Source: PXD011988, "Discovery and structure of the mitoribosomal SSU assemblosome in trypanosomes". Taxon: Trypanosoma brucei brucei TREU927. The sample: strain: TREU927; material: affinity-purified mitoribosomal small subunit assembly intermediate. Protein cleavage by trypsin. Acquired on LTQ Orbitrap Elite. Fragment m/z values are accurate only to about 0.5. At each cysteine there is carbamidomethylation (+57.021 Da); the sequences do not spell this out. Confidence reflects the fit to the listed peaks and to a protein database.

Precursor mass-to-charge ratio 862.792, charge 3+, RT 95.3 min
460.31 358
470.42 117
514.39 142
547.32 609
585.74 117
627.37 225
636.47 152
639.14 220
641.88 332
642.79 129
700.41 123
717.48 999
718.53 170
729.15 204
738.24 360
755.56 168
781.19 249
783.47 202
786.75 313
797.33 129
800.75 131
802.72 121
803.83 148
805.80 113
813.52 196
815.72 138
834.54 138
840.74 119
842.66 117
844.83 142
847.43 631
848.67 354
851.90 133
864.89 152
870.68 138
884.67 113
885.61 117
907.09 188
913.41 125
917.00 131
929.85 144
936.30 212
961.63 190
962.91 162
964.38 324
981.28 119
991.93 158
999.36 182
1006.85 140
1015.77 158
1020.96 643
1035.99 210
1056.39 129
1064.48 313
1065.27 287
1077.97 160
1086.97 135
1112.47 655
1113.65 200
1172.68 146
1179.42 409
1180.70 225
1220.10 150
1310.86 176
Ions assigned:
460.31 → y4
514.39 → b5
547.32 → y5
627.37 → b6
639.14 → y12++
700.41 → y7-NH3
717.48 → y7
718.53 → y7 isotope
738.24 → y14++
755.56 → b7
813.52 → b15++
851.90 → y16++
884.67 → b8
961.63 → y9
964.38 → b18++
999.36 → b9
1020.96 → b19++
1064.48 → b20++
1112.47 → b10
1113.65 → b10 isotope
1179.42 → y11
1310.86 → b12
Match: VLVDSLQEDLPTPFALMGISLDGR
Probability correct: 90%
Alternatives: none
PTMs: none
Calculated monoisotopic mass: 2585.3411 Da
Explained intensity: 48%
Protein: Uncharacterized protein (Tb11.02.0600, Q386K1)
Location: 251-274
Organism: Trypanosoma brucei
Order not fixed by the main ion series: V1-S5, P11-T12, F14-A15, L16-M17, L21-R24